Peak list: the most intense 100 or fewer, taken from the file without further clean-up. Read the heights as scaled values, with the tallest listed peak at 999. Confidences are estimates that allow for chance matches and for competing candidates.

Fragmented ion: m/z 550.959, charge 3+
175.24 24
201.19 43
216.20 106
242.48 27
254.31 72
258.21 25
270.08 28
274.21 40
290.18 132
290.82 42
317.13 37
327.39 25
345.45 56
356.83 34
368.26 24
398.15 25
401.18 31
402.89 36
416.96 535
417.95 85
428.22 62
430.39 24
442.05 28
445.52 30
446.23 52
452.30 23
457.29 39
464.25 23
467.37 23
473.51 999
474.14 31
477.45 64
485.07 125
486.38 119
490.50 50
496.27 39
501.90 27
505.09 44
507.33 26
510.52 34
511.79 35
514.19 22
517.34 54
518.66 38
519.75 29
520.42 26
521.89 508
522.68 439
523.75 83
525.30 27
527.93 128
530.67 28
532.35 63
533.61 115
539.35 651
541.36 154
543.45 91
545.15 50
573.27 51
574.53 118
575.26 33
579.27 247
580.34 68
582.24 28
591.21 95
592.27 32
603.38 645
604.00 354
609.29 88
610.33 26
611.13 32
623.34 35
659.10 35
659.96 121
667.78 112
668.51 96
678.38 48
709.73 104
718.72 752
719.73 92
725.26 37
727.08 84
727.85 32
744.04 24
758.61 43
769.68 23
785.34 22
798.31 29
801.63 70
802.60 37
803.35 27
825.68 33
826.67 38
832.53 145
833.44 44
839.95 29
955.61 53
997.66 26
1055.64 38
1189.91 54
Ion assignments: 175.24: y1 +R, 274.21: y2 +V, 579.27: y5 +PHA, 290.18: y5^2, 368.26: y7^2 +GV, 832.53: y8 +P, 416.96: y8^2, 473.51: y9^2 +L, 521.89: y10^2 +P, 603.38: y11^2 +Y, 667.78: y12^2 +E, 718.72: y13^2 +T, 216.20: b2 +TN, 317.13: b3 +T, 446.23: b4 +E, 609.29: b5 +Y, 428.22: b4-18, 591.21: b5-18, 527.93: b10-18^2, 580.34: y5 iso1, 610.33: b5 iso1, 833.44: y8 iso1
Top candidate: TNTEYPLPGVPHAVR
Match confidence: confident
PTMs: none | Molecular formula: C74H115N21O22 | Bond coverage: 10 of 14 | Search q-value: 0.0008 | Protein match: Glyoxal oxidase (M408DRAFT_73415, A0A0C2WIC0) | Residues: 243-257 | Precursor neutral mass: 1649.855 Da

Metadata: This sample is of Serendipita vermifera MAFF 305830 origin. The digestion used trypsin. Fragments were measured at unit resolution, so match them within 0.5 m/z.